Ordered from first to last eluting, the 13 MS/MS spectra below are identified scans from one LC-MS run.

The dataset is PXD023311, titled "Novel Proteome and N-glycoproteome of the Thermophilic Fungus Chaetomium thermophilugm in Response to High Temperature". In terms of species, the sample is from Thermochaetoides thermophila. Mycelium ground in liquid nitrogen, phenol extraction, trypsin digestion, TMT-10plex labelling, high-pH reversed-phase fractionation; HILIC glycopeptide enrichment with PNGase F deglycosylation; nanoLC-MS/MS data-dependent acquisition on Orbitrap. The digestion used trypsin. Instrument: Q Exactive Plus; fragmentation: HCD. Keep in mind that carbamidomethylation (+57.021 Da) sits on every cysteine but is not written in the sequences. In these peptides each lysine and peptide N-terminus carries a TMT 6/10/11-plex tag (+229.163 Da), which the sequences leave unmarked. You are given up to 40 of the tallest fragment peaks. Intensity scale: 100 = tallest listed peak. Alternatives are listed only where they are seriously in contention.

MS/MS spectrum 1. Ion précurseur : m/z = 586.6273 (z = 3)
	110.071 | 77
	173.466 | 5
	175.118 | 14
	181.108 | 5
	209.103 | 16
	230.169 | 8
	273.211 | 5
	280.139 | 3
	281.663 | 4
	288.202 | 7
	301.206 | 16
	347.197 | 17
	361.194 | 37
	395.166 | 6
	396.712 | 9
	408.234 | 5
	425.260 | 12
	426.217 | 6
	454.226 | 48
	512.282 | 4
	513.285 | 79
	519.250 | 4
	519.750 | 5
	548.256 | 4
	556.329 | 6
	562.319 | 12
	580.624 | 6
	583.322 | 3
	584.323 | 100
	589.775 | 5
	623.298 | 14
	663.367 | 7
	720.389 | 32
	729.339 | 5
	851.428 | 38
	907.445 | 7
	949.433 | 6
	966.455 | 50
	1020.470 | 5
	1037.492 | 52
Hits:
#1 APDAHADMGTHHIR	near certain, 99%
Share of listed intensity explained: 96% | Bonds covered: 12 of 13
Fragment ions: 110.07 immonium H, 175.12 y1, 181.11 int. AH-CO, 209.10 int. AH, 230.17 tag ion, 273.21 a1, 280.14 int. AHA, 281.66 y4 2+, 288.20 y2, 301.21 b1, 361.19 b5 2+, 395.17 int. DAHA, 396.71 b6 2+, 408.23 y3-NH3, 425.26 y3, 426.22 y7 2+, 454.23 b7 2+, 513.29 b3, 519.25 y9 2+, 519.75 b8 2+, 548.26 b9 2+, 556.33 a4, 562.32 y4, 580.62 parent-H2O 3+, 584.32 b4, 589.78 b10-H2O 2+, 623.30 y11 2+, 663.37 y5, 720.39 y6, 729.34 y13 2+, 851.43 y7, 907.45 b7, 949.43 y8-NH3, 966.46 y8, 1020.47 b8-H2O, 1037.49 y9

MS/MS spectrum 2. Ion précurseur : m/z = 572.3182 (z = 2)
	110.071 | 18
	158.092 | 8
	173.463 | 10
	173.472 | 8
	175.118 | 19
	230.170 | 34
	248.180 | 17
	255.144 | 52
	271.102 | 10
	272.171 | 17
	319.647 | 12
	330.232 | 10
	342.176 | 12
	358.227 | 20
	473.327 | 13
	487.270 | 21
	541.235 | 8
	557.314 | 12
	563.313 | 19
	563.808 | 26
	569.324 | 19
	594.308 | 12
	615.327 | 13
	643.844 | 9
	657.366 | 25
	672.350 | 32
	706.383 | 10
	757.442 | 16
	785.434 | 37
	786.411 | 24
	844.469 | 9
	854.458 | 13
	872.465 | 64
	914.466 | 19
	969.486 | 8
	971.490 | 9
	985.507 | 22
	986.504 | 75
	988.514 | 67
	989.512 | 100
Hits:
#1 QEQGLSPR	near certain, 99%
Share of listed intensity explained: 51% | Bonds covered: 7 of 7
Fragment ions: 158.09 y1-NH3, 175.12 y1, 230.17 tag ion, 255.14 y2-NH3, 272.17 y2, 330.23 a1, 342.18 y3-NH3, 358.23 b1, 487.27 b2, 563.31 parent-H2O 2+, 563.81 parent-NH3 2+, 615.33 b3, 657.37 y6, 672.35 b4, 757.44 a5, 785.43 b5, 786.41 y7, 844.47 a6, 854.46 b6-H2O, 872.47 b6

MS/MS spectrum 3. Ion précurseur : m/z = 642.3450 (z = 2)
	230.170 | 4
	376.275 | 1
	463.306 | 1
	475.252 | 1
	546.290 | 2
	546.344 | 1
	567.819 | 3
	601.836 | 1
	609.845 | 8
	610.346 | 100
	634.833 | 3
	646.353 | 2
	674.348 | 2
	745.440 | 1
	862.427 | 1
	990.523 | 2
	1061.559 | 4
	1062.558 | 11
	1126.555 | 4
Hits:
#1 GGMAQM(+15.99)SK	near certain, 99%
Share of listed intensity explained: 76% | Bonds covered: 5 of 7
Fragment ions: 230.17 tag ion, 376.28 y1, 463.31 y2, 475.25 b3, 546.29 b4, 546.34 y3-CH4SO, 610.35 y3, 646.35 a5, 674.35 b5, 745.44 y5-CH4SO

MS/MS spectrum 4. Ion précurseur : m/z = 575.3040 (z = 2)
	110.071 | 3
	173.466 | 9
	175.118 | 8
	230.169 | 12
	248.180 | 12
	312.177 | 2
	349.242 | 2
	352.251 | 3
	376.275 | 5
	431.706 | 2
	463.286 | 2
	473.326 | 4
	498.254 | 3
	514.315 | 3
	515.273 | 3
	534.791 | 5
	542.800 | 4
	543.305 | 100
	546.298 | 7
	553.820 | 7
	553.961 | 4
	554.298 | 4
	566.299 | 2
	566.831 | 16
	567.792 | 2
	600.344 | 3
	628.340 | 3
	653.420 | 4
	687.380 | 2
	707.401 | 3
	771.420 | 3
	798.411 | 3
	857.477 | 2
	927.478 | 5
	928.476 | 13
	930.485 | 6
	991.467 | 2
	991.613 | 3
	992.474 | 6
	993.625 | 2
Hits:
#1 FNHSM(+15.99)IR	very likely, 90%
Share of listed intensity explained: 49% | Bonds covered: 3 of 6
Fragment ions: 110.07 immonium H, 175.12 y1, 230.17 tag ion, 349.24 a1, 431.71 b5 2+, 463.29 a2, 543.31 parent-CH4SO 2+, 566.30 parent-H2O 2+, 600.34 a3, 628.34 b3, 798.41 b5-CH4SO

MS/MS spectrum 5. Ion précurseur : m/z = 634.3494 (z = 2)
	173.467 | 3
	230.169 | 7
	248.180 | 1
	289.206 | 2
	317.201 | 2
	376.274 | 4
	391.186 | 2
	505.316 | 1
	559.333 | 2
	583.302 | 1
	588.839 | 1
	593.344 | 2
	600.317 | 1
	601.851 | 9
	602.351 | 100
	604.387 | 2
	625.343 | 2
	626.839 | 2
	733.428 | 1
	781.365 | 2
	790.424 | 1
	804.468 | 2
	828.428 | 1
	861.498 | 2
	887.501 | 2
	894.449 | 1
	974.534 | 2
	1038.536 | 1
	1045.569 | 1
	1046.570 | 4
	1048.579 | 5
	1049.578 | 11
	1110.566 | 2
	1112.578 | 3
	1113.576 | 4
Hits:
#1 SM(+15.99)AEVEK	very likely, 90%
Share of listed intensity explained: 66% | Bonds covered: 6 of 6
Fragment ions: 230.17 tag ion, 289.21 a1, 317.20 b1, 376.27 y1, 505.32 y2, 600.32 b4-CH4SO, 602.35 parent-CH4SO 2+, 604.39 y3, 625.34 parent-H2O 2+, 733.43 y4, 804.47 y5, 828.43 b6-CH4SO, 887.50 y6-CH4SO

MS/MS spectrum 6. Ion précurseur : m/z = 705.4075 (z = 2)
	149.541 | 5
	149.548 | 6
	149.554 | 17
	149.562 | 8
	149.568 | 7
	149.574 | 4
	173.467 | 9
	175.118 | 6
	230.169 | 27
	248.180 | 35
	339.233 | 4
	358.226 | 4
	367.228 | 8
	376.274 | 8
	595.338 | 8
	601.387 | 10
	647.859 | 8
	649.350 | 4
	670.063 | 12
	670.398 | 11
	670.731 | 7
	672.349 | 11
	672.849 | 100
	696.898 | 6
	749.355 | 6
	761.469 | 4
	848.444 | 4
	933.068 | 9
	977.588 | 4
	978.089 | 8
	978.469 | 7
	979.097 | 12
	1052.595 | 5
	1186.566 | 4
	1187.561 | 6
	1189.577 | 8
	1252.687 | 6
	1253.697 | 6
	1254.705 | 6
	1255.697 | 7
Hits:
#1 QYQAQSVK	very likely, 90%
Share of listed intensity explained: 14% | Bonds covered: 4 of 7
Fragment ions: 230.17 tag ion, 358.23 b1, 376.27 y1, 649.35 b3, 696.90 parent-NH3 2+, 761.47 y5, 848.44 b5, 1052.60 y7

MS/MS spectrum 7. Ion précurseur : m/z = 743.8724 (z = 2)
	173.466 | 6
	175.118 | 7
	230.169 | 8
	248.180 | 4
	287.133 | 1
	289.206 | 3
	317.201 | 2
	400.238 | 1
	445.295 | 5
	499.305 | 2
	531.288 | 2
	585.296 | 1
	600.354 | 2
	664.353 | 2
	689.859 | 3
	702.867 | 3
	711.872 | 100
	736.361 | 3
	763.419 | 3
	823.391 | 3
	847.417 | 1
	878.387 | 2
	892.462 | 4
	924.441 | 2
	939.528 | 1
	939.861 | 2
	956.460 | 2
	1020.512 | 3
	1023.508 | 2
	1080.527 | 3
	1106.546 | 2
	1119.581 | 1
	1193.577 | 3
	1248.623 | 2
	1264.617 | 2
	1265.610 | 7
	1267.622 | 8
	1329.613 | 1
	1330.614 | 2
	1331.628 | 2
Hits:
#1 SM(+15.99)VTYEQVER	very likely, 90%
Share of listed intensity explained: 73% | Bonds covered: 6 of 9
Fragment ions: 175.12 y1, 230.17 tag ion, 287.13 y2-NH3, 289.21 a1, 317.20 b1, 400.24 b2-CH4SO, 499.31 b3-CH4SO, 531.29 y4, 600.35 b4-CH4SO, 664.35 b4, 711.87 parent-CH4SO 2+, 763.42 b5-CH4SO, 823.39 y6, 892.46 b6-CH4SO, 924.44 y7, 956.46 b6, 1020.51 b7-CH4SO, 1023.51 y8, 1106.55 y9-CH4SO, 1119.58 b8-CH4SO, 1248.62 b9-CH4SO

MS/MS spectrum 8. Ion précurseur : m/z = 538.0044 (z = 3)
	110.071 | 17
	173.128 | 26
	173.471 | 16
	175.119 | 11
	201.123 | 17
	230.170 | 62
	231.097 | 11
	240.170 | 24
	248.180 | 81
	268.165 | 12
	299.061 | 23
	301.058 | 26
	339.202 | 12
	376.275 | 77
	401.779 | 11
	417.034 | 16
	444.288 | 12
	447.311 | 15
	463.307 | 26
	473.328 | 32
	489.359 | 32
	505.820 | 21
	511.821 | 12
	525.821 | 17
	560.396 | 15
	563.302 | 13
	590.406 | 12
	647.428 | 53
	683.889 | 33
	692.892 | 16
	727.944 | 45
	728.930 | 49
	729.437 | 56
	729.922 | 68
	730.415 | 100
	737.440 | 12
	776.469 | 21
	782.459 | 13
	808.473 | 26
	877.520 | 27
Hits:
#1 KGSVGYVSK	very likely, 90%
Share of listed intensity explained: 18% | Bonds covered: 5 of 8
Fragment ions: 230.17 tag ion, 376.28 y1, 444.29 b5 2+, 463.31 y2, 525.82 b6 2+, 782.46 y5

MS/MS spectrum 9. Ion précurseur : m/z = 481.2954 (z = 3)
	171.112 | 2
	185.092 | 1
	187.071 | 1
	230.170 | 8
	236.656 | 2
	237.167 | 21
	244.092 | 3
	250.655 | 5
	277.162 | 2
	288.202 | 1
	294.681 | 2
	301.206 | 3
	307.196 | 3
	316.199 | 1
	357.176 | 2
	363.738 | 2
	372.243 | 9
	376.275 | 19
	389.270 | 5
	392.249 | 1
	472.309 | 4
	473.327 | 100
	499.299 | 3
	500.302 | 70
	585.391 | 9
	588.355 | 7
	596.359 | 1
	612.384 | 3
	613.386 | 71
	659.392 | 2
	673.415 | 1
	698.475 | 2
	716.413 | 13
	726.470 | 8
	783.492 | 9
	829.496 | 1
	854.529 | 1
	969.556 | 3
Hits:
#1 AAQLLGADPK	near certain, 99%
Share of listed intensity explained: 93% | Bonds covered: 9 of 9
Fragment ions: 171.11 int. LG, 187.07 int. AD, 230.17 tag ion, 237.17 y2 2+, 244.09 int. GAD, 294.68 y3 2+, 301.21 b1, 357.18 int. LGAD, 372.24 b2, 376.28 y1, 472.31 a3, 473.33 y2, 500.30 b3, 585.39 a4, 588.36 y3, 596.36 b4-NH3, 613.39 b4, 659.39 y4, 698.48 a5, 716.41 y5, 726.47 b5, 783.49 b6, 829.50 y6, 854.53 b7, 969.56 b8

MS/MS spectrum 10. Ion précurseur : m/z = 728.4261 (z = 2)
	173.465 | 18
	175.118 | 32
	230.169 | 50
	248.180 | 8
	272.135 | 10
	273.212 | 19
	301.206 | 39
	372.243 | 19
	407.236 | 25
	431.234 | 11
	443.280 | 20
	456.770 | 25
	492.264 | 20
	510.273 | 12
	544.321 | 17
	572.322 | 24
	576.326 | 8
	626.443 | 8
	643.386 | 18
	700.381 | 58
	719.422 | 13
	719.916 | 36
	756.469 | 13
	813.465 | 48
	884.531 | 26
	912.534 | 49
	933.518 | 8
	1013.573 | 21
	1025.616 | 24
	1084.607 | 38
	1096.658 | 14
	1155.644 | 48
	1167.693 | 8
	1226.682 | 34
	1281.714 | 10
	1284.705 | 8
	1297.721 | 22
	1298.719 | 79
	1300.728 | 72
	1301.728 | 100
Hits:
#1 AAAEQIVLAANR	near certain, 99%
Share of listed intensity explained: 59% | Bonds covered: 11 of 11
Fragment ions: 175.12 y1, 230.17 tag ion, 272.14 y2-NH3, 273.21 a1, 301.21 b1, 372.24 b2, 431.23 y4, 443.28 b3, 544.32 y5, 572.32 b4, 643.39 y6, 700.38 b5, 719.42 parent-H2O 2+, 719.92 parent-NH3 2+, 756.47 y7, 813.47 b6, 884.53 y8, 912.53 b7, 1013.57 y9, 1025.62 b8, 1084.61 y10, 1096.66 b9, 1155.64 y11, 1167.69 b10

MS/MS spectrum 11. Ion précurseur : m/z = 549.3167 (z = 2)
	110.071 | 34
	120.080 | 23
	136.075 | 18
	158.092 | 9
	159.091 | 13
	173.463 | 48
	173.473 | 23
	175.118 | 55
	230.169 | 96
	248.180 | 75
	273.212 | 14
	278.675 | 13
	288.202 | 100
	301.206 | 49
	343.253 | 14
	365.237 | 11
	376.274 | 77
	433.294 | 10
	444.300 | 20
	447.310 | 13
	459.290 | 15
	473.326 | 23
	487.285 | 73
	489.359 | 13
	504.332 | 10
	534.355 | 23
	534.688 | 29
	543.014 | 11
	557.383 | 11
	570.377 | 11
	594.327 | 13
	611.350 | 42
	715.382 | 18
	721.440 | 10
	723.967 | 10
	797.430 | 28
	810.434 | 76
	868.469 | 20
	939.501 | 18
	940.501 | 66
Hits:
#1 AWPPEIR	very likely, 95%
Share of listed intensity explained: 47% | Bonds covered: 4 of 6
Fragment ions: 158.09 y1-NH3, 159.09 immonium W, 175.12 y1, 230.17 tag ion, 273.21 a1, 288.20 y2, 301.21 b1, 459.29 a2, 487.29 b2, 594.33 y5-NH3, 611.35 y5, 797.43 y6, 810.43 b5

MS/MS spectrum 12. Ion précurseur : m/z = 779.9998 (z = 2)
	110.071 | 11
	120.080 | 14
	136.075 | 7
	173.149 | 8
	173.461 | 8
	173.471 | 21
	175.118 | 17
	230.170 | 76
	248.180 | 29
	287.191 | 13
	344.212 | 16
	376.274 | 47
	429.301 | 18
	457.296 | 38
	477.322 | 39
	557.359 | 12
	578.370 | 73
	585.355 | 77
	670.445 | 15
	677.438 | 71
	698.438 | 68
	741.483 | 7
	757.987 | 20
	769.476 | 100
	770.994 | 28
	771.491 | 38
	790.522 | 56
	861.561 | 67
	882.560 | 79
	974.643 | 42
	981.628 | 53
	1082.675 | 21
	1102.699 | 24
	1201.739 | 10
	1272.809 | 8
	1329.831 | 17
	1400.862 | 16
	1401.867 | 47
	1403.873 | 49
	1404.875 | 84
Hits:
#1 GGLQLAIVTTK	near certain, 99%
Share of listed intensity explained: 75% | Bonds covered: 10 of 10
Fragment ions: 230.17 tag ion, 287.19 b1, 344.21 b2, 376.27 y1, 429.30 a3, 457.30 b3, 477.32 y2, 557.36 a4, 578.37 y3, 585.36 b4, 670.45 a5, 677.44 y4, 698.44 b5, 741.48 a6, 769.48 b6, 770.99 parent-H2O 2+, 771.49 parent-NH3 2+, 790.52 y5, 861.56 y6, 882.56 b7, 974.64 y7, 981.63 b8, 1082.68 b9, 1102.70 y8, 1272.81 y10

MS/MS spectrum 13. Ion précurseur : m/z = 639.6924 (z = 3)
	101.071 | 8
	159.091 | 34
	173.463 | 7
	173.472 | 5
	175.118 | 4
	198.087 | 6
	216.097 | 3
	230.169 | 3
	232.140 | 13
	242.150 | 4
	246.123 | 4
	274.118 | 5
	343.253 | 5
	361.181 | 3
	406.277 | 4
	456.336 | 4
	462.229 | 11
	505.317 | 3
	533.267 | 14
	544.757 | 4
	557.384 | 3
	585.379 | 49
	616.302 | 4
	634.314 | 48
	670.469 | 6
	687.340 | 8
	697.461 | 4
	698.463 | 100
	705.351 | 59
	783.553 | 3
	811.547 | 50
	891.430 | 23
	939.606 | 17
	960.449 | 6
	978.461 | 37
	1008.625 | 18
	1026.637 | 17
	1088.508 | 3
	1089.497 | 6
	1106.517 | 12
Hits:
#1 ILELIQSWATATEGR	near certain, 99%
Share of listed intensity explained: 96% | Bonds covered: 14 of 14
Fragment ions: 101.07 immonium Q, 159.09 immonium W, 175.12 y1, 198.09 int. QS-H2O, 216.10 int. QS, 230.17 tag ion, 232.14 y2, 242.15 int. IQ, 246.12 int. SW-CO, 274.12 int. SW, 343.25 b1, 361.18 y3, 456.34 b2, 462.23 y4, 533.27 y5, 544.76 y10-H2O 2+, 557.38 a3, 585.38 b3, 616.30 y6-H2O, 634.31 y6, 670.47 a4, 687.34 y7-H2O, 698.46 b4, 705.35 y7, 783.55 a5, 811.55 b5, 891.43 y8, 939.61 b6, 960.45 y9-H2O, 978.46 y9, 1008.63 b7-H2O, 1026.64 b7, 1088.51 y10-H2O, 1089.50 y10-NH3, 1106.52 y10